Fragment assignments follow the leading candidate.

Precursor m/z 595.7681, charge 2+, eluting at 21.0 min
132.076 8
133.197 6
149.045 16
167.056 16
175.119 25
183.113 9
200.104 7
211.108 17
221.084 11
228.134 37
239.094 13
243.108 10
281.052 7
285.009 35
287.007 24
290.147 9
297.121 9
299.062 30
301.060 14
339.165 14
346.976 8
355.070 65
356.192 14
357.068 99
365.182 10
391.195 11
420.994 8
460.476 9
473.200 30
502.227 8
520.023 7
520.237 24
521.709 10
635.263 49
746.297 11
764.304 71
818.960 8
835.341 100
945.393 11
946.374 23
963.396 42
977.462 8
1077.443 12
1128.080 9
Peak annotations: y1 at 175.12 | internal QA at 200.10 | b2-NH3 at 211.11 | b2 at 228.13 | internal NQ at 243.11 | y2 at 290.15 | b3-NH3 at 339.17 | b3 at 356.19 | y3 at 391.20 | y8-H2O++ at 473.20 | y4-H2O at 502.23 | y4 at 520.24 | y5 at 635.26 | y6-H2O at 746.30 | y6 at 764.30 | y7 at 835.34 | y8-H2O at 945.39 | y8-NH3 at 946.37 | y8 at 963.40 | y9 at 1077.44
Top hit: LNQAEDETDR
Probability: 99%
Chemical formula: C46H75N15O22; Mass error: +0.5 ppm; Explained intensity: 54%; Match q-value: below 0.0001; Protein: Cortexillin, putative (EHI_191900, C4M741); Residues: 693-702; Stretches of unproven order: none

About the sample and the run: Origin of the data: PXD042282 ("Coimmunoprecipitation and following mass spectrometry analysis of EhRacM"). Source species: Entamoeba histolytica HM-1:IMSS. The digesting enzyme was trypsin. Recorded on Orbitrap Fusion Lumos.